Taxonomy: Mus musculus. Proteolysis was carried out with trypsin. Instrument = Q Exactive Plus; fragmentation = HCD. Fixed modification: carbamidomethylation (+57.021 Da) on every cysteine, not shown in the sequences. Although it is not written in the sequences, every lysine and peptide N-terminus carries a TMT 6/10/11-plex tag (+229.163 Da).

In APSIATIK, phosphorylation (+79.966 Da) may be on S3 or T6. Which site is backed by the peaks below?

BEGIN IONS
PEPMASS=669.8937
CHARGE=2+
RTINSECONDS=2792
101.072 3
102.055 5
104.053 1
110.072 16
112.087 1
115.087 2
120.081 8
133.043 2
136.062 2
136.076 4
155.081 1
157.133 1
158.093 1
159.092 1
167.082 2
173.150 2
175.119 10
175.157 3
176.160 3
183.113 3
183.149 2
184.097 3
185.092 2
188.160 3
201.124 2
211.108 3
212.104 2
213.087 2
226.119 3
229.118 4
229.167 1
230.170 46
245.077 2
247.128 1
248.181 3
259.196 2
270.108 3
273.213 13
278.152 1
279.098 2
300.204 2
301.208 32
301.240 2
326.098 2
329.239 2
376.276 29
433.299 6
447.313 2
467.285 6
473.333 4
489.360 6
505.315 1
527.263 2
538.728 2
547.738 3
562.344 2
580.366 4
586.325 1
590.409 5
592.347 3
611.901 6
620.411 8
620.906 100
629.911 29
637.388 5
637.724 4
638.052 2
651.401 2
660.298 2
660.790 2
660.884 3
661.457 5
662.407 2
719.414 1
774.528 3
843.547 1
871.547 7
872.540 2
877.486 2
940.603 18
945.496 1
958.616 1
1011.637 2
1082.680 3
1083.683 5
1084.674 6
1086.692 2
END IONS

The modification is placed on S3, which gives APS[Phospho]IATIK. When tested against y3 at 590.409 and y5 at 774.528, the placement at S3 holds and the placement at T6 does not.

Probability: 0.99
Annotated peaks:
620.91 p-H3PO4^2
230.17 intact tag
301.21 b1
376.28 y1
940.60 y7-H3PO4
273.21 a1
489.36 y2
467.29 b3-H3PO4
590.41 y3
580.37 b4-H3PO4
660.88 p-H2O^2
774.53 y5
651.40 b5-H3PO4
945.50 b7-H2O
843.55 y6-H3PO4